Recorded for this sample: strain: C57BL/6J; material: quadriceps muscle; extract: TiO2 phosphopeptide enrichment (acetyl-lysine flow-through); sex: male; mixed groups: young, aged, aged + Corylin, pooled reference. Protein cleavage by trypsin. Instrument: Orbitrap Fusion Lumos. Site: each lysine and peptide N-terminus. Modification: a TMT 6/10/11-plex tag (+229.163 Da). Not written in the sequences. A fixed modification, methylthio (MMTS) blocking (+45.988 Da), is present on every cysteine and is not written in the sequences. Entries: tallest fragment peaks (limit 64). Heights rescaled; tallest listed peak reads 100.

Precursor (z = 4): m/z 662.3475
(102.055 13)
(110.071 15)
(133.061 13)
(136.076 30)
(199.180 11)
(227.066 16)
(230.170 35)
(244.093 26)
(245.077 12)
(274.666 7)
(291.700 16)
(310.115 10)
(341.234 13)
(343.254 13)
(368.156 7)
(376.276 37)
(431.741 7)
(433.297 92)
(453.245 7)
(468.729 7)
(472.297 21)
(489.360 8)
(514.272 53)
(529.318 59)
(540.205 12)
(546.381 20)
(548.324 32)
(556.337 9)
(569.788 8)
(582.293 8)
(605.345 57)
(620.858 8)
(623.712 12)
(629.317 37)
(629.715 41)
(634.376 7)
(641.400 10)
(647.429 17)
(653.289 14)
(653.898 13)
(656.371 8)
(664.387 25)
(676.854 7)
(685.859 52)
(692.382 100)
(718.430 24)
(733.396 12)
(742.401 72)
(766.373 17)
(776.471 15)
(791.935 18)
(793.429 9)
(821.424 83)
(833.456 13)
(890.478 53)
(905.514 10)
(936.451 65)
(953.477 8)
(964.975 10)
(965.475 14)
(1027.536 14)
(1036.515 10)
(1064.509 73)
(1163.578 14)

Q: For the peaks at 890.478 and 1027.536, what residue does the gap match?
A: Observed difference: 137.058. Matching residue: histidine (H). Residue mass: 137.059.

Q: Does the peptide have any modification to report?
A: Yes. To be listed: deamidation on N18.

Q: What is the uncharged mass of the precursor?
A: From (m/z − 1.00728) × 4 we get 2645.361 Da.

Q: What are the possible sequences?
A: IEGYEDQVLITEHGDLGN(deam)GK (prob. 99%)

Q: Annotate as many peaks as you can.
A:
102.055	immonium E
110.071	immonium H
136.076	immonium Y
227.066	internal-ED-H2O
230.170	intact tag
244.093	internal-DQ
245.077	internal-ED
274.666	y3(2+)
310.115	internal-HGD
343.254	b1
368.156	internal-TEH
376.276	y1
433.297	y2
472.297	b2
514.272	y8(2+)
529.318	b3
548.324	y3
569.788	y9-H2O(2+)
605.345	y4
629.317	y10(2+)
664.387	a4
676.854	y11-H2O(2+)
685.859	y11(2+)
692.382	b4
718.430	y5
733.396	y12-H2O(2+)
742.401	y12(2+)
791.935	y13(2+)
793.429	a5
821.424	b5
833.456	y6
890.478	y7
936.451	b6
964.975	b15(2+)
965.475	b15(2+) isotope
1027.536	y8
1036.515	a7
1064.509	b7
1163.578	b8

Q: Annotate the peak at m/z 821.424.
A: The m/z 821.424 peak is b5, meaning the first 5 residues (IEGYE), charge 1+.

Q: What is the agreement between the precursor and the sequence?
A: theoretical_mz=662.3470; error=+0.7 ppm.

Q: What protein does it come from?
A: F-actin-capping protein subunit alpha-2 (Capza2, P47754), residues 67 to 86.